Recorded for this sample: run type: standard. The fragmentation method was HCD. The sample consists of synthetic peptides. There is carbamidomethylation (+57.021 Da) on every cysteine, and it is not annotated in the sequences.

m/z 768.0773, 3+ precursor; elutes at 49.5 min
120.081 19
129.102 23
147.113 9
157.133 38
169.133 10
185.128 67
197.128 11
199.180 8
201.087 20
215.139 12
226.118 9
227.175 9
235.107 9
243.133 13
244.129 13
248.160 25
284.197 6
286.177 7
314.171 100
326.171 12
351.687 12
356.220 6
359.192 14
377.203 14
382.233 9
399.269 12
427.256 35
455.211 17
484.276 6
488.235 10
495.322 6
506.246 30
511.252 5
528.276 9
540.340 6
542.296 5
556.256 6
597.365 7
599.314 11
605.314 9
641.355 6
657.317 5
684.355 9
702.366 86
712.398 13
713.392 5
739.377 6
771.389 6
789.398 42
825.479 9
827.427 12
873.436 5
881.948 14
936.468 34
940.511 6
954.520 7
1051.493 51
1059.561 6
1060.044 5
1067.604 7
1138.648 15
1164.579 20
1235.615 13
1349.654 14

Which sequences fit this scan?
IAELLGLDKNALDFSPVEETK
Match confidence: 99%
Also possible: none

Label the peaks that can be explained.
b3	314.171
y6	702.366
b2	185.128
y9	1051.493
y7	789.398
a2	157.133
b4	427.256
y8	936.468
y4	506.246
y2	248.160
y1-H2O	129.102
y10	1164.579
int(AE)	201.087
immonium F	120.081
int(PVEE)	455.211
b11	1138.648
y16++	881.948
y3-H2O	359.192
y12	1349.654
y3	377.203
int(DK)	244.129
int(EL)	243.133
y11	1235.615
int(PVE)	326.171
y6++	351.687
int(EL-CO)	215.139
int(PV)	197.128
y4-H2O	488.235
int(PV-CO)	169.133
b8	825.479
int(FS)	235.107
y5	605.314
y1	147.113
int(LL)	227.175
y6-H2O	684.355
int(LL-CO)	199.180
b6	597.365
b10	1067.604
a3	286.177
y13++	739.377
y19++	1059.561
b5	540.340
int(LLG)	284.197
y7-H2O	771.389
int(ELL)	356.220
y16-NH3++	873.436

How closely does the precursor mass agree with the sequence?
The m/z should be 768.0774 in theory, so the error is -0.1 ppm.